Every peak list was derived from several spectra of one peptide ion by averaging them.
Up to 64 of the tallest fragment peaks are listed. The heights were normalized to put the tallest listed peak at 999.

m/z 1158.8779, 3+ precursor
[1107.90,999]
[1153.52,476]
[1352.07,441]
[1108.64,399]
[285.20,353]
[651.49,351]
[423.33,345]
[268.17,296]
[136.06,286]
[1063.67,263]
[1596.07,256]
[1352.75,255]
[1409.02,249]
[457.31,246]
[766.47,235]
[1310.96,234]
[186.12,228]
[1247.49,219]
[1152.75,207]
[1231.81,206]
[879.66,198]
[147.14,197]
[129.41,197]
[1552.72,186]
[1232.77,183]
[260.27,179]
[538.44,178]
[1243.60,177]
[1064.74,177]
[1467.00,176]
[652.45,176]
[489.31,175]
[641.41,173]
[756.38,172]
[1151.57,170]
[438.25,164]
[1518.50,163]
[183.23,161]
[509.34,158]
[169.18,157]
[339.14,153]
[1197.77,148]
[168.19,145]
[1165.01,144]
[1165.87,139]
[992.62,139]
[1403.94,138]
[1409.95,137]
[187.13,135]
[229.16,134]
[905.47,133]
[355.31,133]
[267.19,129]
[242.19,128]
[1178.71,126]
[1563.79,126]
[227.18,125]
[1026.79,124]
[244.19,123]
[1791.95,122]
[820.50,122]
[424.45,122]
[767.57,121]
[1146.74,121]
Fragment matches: 147.14 y1+ +K, 260.27 y2+ +L, 423.33 y3+ +Y, 538.44 y4+ +D, 651.49 y5+ +L, 766.47 y6+ +D, 879.66 y7+ +L, 992.62 y8+ +L, 1063.67 y9+ +A, 1178.71 y10+ +D, 1552.72 y13+ +ENM, 1107.90 y18++, 1165.01 y19++ +D, 1352.07 y22++ +PLY, 1409.02 y23++ +N, 1596.07 y27++, 186.12 b2+ +QG, 285.20 b3+ +V, 1146.74 b11+, 1791.95 b16+, 1026.79 b18++ +ME, 242.19 y2-H2O+, 168.19 b2-H2O+, 169.18 b2-NH3+, 267.19 b3-H2O+, 268.17 b3-NH3+, 355.31 b4-NH3+, 641.41 b7-H2O+, 756.38 b8-NH3+, 1243.60 b12-H2O+, 1197.77 b21-H2O++, 136.06 imm(Y), 424.45 y3+ M+1, 652.45 y5+ M+1, 767.57 y6+ M+1, 1064.74 y9+ M+1
Suggested sequence: QGVSTADNPLYDPYRNMENMDALLDLDYLK
Match confidence: 0.99
Modifications: none | Molecular formula: C151H232N38O52S2 | Bonds covered: 19 of 29 | Order taken from the database: Q1-G2, S4-D7, P9-Y11, P13-N16, N19-M20

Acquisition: organism=Zea mays. MS/MS fragmentation: HCD. Fragments were measured at unit resolution, so match them within 0.5 m/z.